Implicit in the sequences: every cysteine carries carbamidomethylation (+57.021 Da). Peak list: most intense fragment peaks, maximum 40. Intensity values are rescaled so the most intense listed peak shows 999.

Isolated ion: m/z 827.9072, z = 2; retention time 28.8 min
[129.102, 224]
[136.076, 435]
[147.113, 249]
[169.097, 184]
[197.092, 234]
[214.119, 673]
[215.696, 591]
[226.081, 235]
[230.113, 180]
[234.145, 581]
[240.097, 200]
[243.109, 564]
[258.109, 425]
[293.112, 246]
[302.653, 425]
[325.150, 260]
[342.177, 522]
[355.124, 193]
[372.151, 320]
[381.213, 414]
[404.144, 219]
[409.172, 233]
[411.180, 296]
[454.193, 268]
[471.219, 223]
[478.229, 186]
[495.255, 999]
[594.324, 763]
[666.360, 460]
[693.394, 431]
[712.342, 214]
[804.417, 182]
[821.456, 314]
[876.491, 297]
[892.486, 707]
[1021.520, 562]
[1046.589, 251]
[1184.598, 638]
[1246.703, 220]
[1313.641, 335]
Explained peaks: y1+ +K 147.113, y2+ +S 234.145, y3+ +F 381.213, y4+ +N 495.255, y5+ +V 594.324, y6+ +V 693.394, y7+ +Q 821.456, y8+ +A 892.486, y9+ +E 1021.520, y10+ +Y 1184.598, y11+ +E 1313.641, b2+ +VN 214.119, b3+ +Q 342.177, b4+ +E 471.219, y1-H2O+ 129.102, y4-NH3+ 478.229, y7-NH3+ 804.417, y12-H2O++ 712.342, b2-NH3+ 197.092, b3-NH3+ 325.150, b4-NH3+ 454.193, internal QE-CO 230.113, internal QE-H2O 240.097, internal NQ 243.109, internal QE 258.109, internal EY 293.112, internal NQE 372.151, immonium Y 136.076
Shortlist: {"VNQEYEAQVVNFSK": "99%"}
Mods: none
Chemical formula: C73H111N19O25
Explained intensity: 76%
Bond coverage: 12 of 13
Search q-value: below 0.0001
Source protein: Paramyosin (EmuJ_000763300, A0A068YCY6)
Residues whose order the peaks leave open: V1-N2

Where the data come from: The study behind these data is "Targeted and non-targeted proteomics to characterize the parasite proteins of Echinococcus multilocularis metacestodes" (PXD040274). The sample analysed here came from Echinococcus multilocularis. Conditions of this sample: material: metacestode vesicle tissue; method: nanoLC C18, Q Exactive, data-dependent label-free. The protein sample was treated with trypsin for digestion. Fragmentation = HCD.